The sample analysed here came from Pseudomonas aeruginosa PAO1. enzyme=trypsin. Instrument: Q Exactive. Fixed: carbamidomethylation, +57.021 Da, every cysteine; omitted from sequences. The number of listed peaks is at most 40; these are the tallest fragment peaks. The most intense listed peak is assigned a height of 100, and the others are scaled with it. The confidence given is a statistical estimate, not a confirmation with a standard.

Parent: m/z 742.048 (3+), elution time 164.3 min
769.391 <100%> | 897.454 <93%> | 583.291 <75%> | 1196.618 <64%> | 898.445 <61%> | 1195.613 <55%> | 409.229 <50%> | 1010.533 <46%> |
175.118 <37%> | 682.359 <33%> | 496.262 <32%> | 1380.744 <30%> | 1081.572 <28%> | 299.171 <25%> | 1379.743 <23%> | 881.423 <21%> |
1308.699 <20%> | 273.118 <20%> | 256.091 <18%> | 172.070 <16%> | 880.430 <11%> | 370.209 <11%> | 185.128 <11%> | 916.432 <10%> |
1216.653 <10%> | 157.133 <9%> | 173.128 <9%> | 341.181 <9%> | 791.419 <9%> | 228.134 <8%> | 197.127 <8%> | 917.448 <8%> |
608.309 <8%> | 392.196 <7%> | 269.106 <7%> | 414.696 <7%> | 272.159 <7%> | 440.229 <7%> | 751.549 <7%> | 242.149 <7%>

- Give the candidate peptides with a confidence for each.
  NGTDGSLTVAINALQSVSSPHR [confident]

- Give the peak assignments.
  int(AI-CO) = 157.133 | b2 = 172.070 | y1 = 175.118 | int(AI) = 185.128 | int(IN) = 228.134 | int(LQ) = 242.149 | b3-NH3 = 256.091 | int(TVA) = 272.159 | b3 = 273.118 | int(AIN) = 299.171 | int(AINA) = 370.209 | y3 = 409.229 | y8-H2O++ = 440.229 | y4 = 496.262 | y5 = 583.291 | y6 = 682.359 | y7 = 769.391 | y8-NH3 = 880.430 | y8 = 897.454 | b10 = 916.432 | y9 = 1010.533 | y10 = 1081.572 | y11 = 1195.613 | y11 isotope = 1196.618 | y12 = 1308.699 | y13 = 1379.743 | y13 isotope = 1380.744

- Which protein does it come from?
  Phospho-2-dehydro-3-deoxyheptonate aldolase (PA1750, Q9I2Y7), residues 188 to 209.

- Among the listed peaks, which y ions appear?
  y1, y3, y4, y5, y6, y7, y8, y9, y10, y11, y12 and y13.